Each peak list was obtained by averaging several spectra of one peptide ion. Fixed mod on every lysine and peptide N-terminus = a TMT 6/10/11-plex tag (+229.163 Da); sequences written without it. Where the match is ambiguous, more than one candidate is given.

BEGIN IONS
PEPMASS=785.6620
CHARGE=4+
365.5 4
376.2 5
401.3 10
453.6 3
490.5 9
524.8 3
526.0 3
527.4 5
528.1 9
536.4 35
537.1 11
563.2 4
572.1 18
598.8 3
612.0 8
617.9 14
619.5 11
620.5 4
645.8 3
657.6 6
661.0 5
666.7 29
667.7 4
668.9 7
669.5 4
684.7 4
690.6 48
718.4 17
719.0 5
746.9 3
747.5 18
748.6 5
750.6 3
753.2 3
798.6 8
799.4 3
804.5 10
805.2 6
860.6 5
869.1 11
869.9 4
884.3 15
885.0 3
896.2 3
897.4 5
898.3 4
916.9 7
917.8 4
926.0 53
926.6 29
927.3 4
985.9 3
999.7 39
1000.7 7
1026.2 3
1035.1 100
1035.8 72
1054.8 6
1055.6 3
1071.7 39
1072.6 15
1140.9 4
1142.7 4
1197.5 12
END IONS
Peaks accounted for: 490.5: y2 | 619.5: y3 | 747.5: y4 | 860.6: y5 | 1071.7: y7 | 536.4: y7++ | 1142.7: y8 | 572.1: y8++ | 750.6: b2 | 718.4: b9++ | 804.5: b11++ | 869.1: b12++ | 926.0: b14++ | 999.7: b15++ | 1035.1: b16++ | 1140.9: b18++ | 1197.5: b19++ | 620.5: y3 isotope | 748.6: y4 isotope | 1072.6: y7 isotope
Plausible peptides: {"KYGQDATNVGDEGGFAPNIQENK": 0.99}
Chemical formula: C128[13C]12H218N33[15N]3O45 | Matched intensity: 51%

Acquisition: The sample comes from Zea mays. Dissociation method: CID. Fragment tolerance: 0.5 m/z.